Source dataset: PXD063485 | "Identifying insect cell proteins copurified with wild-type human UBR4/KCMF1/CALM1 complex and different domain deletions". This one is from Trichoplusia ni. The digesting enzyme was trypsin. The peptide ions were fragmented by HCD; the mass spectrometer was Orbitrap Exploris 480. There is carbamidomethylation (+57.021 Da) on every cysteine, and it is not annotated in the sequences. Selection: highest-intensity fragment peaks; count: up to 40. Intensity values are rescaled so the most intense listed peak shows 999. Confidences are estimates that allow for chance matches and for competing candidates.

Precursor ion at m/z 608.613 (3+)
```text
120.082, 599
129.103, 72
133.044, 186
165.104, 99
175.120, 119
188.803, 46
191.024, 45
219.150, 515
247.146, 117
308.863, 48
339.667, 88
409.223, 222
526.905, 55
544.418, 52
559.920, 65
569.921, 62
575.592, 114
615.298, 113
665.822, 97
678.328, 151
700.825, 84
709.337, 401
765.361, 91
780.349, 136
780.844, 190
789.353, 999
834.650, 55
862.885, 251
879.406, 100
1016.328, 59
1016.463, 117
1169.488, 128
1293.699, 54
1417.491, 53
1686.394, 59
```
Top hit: VFCSTGRHNSPGDYAR 99%
Modifications: only the fixed ones
Formula: C76H114N26O25S
Calculated mass: 1822.8169 Da
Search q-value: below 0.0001
Protein match: Histone deacetylase complex subunit SAP18 (LOC113498124, A0A7E5W004)
Protein's organism: Trichoplusia ni
Precursor neutral mass: 1822.817 Da
Residues whose order the peaks leave open: G6-R7, P11-D13, Y14-A15
Peak identities: {"789.353": "y14++", "120.082": "Imm-F", "219.150": "a2+", "709.337": "y13++", "862.885": "y15++", "409.223": "y3+", "780.844": "b14-H2O++", "133.044": "Imm-C(cam)", "678.328": "y6+", "780.349": "y14-H2O++", "175.120": "y1+", "1016.463": "y9+", "247.146": "b2+", "575.592": "y15+++", "615.298": "y11++", "879.406": "y8+", "665.822": "y12++", "765.361": "y7+", "339.667": "y6++", "700.825": "y13-NH3++"}